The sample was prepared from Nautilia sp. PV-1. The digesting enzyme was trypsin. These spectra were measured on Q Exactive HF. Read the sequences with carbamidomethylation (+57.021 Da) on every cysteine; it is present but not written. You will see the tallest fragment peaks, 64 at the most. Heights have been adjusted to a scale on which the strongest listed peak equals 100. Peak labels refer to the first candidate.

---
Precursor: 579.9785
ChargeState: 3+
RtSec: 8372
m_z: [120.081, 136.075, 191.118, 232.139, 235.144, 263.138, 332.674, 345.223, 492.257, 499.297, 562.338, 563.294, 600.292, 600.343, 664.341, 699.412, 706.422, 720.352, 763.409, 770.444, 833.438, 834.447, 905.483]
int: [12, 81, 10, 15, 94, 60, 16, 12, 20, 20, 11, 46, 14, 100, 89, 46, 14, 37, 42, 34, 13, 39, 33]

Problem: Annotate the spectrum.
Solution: 136.075 [immonium Y], 232.139 [y2], 235.144 [a2], 263.138 [b2], 332.674 [y6++], 345.223 [y3], 492.257 [y4], 499.297 [y5-CH4SO], 563.294 [y5], 600.343 [y6-CH4SO], 664.341 [y6], 699.412 [y7-CH4SO], 720.352 [b7], 763.409 [y7], 770.444 [y8-CH4SO], 833.438 [b8], 834.447 [y8], 905.483 [y9]

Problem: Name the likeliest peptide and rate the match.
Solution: VYLGSAELAAVTAM[Oxidation]LGR
Confidence: 99%

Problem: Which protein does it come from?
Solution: Aconitate hydratase B (acnB, B9L6J0, Nautilia profundicola), residues 803 to 819.